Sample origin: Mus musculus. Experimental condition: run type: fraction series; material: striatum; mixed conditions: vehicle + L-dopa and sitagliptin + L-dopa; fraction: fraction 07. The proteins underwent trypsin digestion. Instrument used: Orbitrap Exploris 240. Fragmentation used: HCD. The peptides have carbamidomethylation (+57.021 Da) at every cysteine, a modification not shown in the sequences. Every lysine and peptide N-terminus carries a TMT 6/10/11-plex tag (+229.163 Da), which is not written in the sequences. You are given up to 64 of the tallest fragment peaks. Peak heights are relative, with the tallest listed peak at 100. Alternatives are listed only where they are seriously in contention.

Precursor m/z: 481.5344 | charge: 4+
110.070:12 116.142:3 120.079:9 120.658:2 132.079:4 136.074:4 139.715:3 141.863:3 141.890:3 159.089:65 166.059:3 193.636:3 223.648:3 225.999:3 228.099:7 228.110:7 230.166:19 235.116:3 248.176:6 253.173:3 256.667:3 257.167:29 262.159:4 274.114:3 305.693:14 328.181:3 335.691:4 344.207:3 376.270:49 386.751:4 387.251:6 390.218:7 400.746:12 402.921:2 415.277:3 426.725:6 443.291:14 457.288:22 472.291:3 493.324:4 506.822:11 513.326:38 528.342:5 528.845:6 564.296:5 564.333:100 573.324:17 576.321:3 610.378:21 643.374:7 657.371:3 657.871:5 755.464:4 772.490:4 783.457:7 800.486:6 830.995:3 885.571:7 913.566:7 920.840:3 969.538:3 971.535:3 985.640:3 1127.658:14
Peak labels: {"376.270": "y1", "513.326": "y2", "257.167": "y2^2", "610.378": "y3", "305.693": "y3^2", "193.636": "b1^2", "344.207": "b4^2", "800.486": "b5", "400.746": "b5^2", "913.566": "b6", "457.288": "b6^2", "506.822": "b7^2", "1127.658": "b8", "564.333": "b8^2", "657.371": "b9^2", "390.218": "y4-NH3^2", "573.324": "b3-NH3", "335.691": "b4-NH3^2", "783.457": "b5-NH3", "772.490": "a5", "885.571": "a6", "235.116": "internal PH", "328.181": "internal IVD", "110.070": "imm. H", "120.079": "imm. F", "159.089": "imm. W", "230.166": "intact tag", "657.871": "b9^2+i"}
Best match: RFGPLIVDWPHK
Posterior probability: 0.99
Modified residues: only the fixed ones
Chemical formula: C87[13C]8H145N21[15N]2O19
Intensity explained: 77%
Cleavages seen: 9 of 11
Protein: Cytoplasmic polyadenylation element-binding protein 4 (Cpeb4, Q7TN98)
Location: 494-505
Species: Mus musculus
Stretches of unproven order: F2-P4